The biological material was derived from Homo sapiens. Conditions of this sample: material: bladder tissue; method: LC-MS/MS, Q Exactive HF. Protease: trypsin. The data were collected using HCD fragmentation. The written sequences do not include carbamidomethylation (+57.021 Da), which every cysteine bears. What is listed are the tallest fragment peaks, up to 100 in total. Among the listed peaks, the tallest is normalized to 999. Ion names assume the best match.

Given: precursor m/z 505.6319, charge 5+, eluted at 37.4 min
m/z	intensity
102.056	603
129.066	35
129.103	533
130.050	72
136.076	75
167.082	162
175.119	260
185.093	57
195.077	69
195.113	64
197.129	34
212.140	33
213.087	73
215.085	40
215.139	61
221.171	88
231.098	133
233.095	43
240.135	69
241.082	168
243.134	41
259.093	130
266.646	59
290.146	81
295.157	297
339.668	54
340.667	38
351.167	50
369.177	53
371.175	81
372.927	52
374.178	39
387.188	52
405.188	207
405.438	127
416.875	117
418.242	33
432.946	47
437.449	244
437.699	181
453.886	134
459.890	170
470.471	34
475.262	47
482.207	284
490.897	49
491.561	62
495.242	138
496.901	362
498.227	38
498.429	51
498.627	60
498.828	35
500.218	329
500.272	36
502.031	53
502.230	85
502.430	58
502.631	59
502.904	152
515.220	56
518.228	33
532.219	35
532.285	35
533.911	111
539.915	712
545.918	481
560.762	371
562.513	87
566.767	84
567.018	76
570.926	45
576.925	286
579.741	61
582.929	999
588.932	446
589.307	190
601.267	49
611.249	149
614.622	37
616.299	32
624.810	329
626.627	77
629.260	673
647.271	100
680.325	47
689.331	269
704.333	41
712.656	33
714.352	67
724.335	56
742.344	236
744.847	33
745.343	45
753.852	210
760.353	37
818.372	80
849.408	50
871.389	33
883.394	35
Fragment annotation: y1 +R 175.119, y2 +D 290.146, y3 +K 418.242, y4 +G 475.262, y5 +G 532.285, y5++ 266.646, y6 +G 589.307, y6++ 295.157, y7 +D 704.333, y9++ +RE 495.242, y10++ +M 560.762, y10+++ 374.178, y11++ +K 624.810, y11+++ 416.875, y12++ +E 689.331, y12+++ 459.890, y13++ +E 753.852, y13+++ 502.904, y14++ +E 818.372, y14+++ 545.918, y15+++ +E 588.932, y16+++ +L 626.627, y18+++ +EE 712.656, b4 518.228, b5 +E 647.271, b6 +L 760.353, y11-NH3++ 616.299, y12-H2O++ 680.325, y13-H2O++ 744.847, y13-NH3++ 745.343, b3-H2O 371.175, b4-H2O 500.218, b5-H2O 629.260, b6-H2O 742.344, b7-H2O 871.389, a1 102.056, a2 233.095, precursor-H2O^5 502.031, precursor-NH3^5 502.230, int(EL-CO) 215.139, int(EE-CO) 231.098, int(EE-H2O) 241.082, int(EL) 243.134, int(EE) 259.093, int(KEE-H2O) 369.177, int(KEE) 387.188, int(KEEL) 500.272, int(MRED) 532.219, precursor-NH3^5 13C 502.430, precursor-NH3^5 13C2 502.631
Rank 1: EMKEELEEEEKMREDGGGKDR [99%]
PTMs: none | Molecular formula: C100H166N30O42S2 | Mass error: +0.5 ppm | Bond coverage: 17 of 20 | Protein match: Rhomboid-related protein 2 (RHBDL2, Q9NX52) | Order not fixed by the main ion series: E1-K3, R13-E14